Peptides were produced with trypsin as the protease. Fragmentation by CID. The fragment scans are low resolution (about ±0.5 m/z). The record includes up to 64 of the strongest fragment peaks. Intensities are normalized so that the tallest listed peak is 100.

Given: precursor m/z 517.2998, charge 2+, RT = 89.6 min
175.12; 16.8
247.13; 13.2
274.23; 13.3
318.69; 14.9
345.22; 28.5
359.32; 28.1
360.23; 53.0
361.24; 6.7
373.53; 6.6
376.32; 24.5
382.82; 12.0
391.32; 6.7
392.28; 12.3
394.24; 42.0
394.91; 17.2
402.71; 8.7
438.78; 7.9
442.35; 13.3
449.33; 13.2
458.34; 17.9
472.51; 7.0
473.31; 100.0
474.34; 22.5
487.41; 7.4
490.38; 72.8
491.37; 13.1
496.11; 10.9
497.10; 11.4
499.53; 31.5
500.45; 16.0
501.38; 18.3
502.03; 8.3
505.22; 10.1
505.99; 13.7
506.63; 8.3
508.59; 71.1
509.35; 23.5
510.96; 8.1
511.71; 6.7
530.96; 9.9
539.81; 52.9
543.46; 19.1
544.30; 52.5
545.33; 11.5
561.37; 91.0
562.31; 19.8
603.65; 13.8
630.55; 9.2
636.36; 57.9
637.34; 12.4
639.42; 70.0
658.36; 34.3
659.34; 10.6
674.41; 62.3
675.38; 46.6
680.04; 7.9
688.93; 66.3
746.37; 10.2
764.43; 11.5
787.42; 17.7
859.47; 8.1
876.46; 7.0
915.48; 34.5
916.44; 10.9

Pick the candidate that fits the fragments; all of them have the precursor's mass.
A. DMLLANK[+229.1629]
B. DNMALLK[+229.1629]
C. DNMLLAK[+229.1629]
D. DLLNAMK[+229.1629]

The answer is DMLLANK[+229.1629], option A. Matched b and y fragment ions: 11 for A, 5 for B, 5 for C and 2 for D.

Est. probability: 0.98
Annotation: 247.13 [b2], 359.32 [y1-NH3], 360.23 [b3], 361.24 [b3 13C], 376.32 [y1], 394.24 [y5++], 473.31 [b4], 474.34 [b4 13C], 490.38 [y2], 491.37 [y2 13C], 508.59 [prec-H2O++], 543.46 [y3-H2O], 544.30 [b5], 545.33 [b5 13C], 561.37 [y3], 562.31 [y3 13C], 658.36 [b6], 659.34 [b6 13C], 674.41 [y4], 787.42 [y5]